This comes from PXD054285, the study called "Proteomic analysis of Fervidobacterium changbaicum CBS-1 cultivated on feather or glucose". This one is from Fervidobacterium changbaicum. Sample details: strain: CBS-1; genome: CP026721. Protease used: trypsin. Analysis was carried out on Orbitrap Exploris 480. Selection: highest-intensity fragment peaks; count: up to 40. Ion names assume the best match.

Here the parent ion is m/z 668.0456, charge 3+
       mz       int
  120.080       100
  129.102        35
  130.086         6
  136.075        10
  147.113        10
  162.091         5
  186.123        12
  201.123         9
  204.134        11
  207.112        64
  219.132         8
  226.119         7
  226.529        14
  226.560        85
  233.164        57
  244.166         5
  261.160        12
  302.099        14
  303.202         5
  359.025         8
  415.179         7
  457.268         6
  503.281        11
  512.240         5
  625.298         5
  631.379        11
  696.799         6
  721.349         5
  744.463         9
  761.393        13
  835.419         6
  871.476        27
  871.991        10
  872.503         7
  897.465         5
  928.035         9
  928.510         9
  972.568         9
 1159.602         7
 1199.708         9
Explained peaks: {"147.113": "y1+ +K", "204.134": "y2+ +G", "303.202": "y3+ +V", "503.281": "y5+ +AE", "631.379": "y6+ +K", "744.463": "y7+ +L", "972.568": "y9+ +EV", "1199.708": "y11+ +NI", "871.476": "y16++", "928.035": "y17++ +L", "261.160": "b2+ +FL", "1159.602": "b10+", "928.510": "b17++", "129.102": "y1-H2O+", "130.086": "y1-NH3+", "186.123": "y2-H2O+", "233.164": "a2+", "302.099": "internal DDA", "120.080": "F immonium"}
Potential peptides:
1. FLDDALKNIEVLKAEVGK | 0.99
Share of listed intensity explained: 55%
Backbone bonds with an ion: 11 of 17
Protein match: Carbohydrate ABC transporter permease (CBS1_09110, A0AAE5XDI3)
Residues: 198-215
Species: Fervidobacterium changbaicum
Measured neutral mass: 2001.115 Da